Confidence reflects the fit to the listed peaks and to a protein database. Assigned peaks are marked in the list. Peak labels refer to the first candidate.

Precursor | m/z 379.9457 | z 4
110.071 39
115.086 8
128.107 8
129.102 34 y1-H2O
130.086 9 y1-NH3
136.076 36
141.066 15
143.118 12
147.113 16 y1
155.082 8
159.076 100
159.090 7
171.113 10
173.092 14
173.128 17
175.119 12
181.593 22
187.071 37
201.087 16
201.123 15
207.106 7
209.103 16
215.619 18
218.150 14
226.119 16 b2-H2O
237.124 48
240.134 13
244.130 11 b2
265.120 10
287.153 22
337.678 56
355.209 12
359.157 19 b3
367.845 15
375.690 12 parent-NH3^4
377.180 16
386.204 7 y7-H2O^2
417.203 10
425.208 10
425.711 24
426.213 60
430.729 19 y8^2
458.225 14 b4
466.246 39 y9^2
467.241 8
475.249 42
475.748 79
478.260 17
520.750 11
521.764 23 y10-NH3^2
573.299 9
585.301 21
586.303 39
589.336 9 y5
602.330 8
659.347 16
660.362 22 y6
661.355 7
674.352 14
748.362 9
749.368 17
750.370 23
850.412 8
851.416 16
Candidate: KDDVQAAEAEANKK
How sure: 99%
Modified residues: none; Molecular formula: C62H105N19O25; Backbone bonds with an ion: 8 of 13; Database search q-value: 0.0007; Neutral mass: 1515.754 Da; Stretches of unproven order: K1-D2, A7-E8, E10-K13

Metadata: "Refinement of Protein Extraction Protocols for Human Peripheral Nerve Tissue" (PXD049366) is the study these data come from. Species of origin: Homo sapiens. Recorded for this sample: material: sural nerve tissue, fresh frozen; extract: RIPA buffer then 8 M urea, Bullet Blender; dose: 4700 µg tissue. Peptides were generated by digestion with trypsin. Fragment spectra were generated by HCD and measured on Orbitrap Eclipse.